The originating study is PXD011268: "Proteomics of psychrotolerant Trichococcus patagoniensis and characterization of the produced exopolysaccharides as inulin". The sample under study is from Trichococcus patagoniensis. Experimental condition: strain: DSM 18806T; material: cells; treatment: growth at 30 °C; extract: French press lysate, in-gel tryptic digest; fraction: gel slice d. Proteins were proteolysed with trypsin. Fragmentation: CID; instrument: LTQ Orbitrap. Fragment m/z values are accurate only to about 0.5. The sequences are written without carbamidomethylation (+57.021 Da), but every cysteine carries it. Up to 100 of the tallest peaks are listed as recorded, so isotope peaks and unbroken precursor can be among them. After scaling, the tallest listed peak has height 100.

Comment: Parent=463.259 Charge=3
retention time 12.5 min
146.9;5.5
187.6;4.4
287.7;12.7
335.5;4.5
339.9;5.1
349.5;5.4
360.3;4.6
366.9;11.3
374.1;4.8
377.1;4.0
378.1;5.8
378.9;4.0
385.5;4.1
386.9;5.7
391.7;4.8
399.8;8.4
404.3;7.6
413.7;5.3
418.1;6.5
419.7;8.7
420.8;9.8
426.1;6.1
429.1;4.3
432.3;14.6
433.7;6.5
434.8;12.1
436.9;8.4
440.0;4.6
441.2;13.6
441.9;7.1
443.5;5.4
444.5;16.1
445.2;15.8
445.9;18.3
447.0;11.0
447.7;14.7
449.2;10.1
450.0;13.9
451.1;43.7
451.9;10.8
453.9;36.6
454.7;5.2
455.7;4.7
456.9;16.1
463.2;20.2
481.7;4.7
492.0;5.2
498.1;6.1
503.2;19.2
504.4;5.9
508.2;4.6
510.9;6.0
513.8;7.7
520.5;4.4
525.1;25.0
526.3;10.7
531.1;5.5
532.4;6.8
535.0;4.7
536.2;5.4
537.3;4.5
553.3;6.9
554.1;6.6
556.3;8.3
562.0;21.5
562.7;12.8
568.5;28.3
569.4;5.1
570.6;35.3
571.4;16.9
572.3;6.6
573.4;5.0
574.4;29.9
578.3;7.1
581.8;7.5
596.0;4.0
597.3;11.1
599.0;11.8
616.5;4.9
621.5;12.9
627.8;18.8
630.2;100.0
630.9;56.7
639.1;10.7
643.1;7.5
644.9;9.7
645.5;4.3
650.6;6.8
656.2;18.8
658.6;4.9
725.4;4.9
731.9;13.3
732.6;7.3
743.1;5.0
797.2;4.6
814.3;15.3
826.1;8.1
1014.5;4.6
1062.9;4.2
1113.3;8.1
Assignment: KPVAEMSAAEVKK (very strong)
Modifications: none
Formula: C60H106N16O19S
Bonds covered: 10 of 12
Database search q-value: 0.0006
Protein: Ribonuclease P protein component (rnpA, A0A2T5IIM3)
Protein positions: 87-99
Species: Trichococcus patagoniensis
Observed mass: 1386.755 Da
Assigned peaks: 146.9 -> y1, 287.7 -> y5++, 366.9 -> y7++, 374.1 -> y3, 378.1 -> b4-H2O, 432.3 -> y8++, 503.2 -> y4, 525.1 -> b5, 526.3 -> b5 isotope, 556.3 -> y5-H2O, 581.8 -> y11++, 621.5 -> b12++ or y12-H2O++, 630.2 -> y12++, 656.2 -> b6, 743.1 -> b7, 814.3 -> b8, 1113.3 -> b11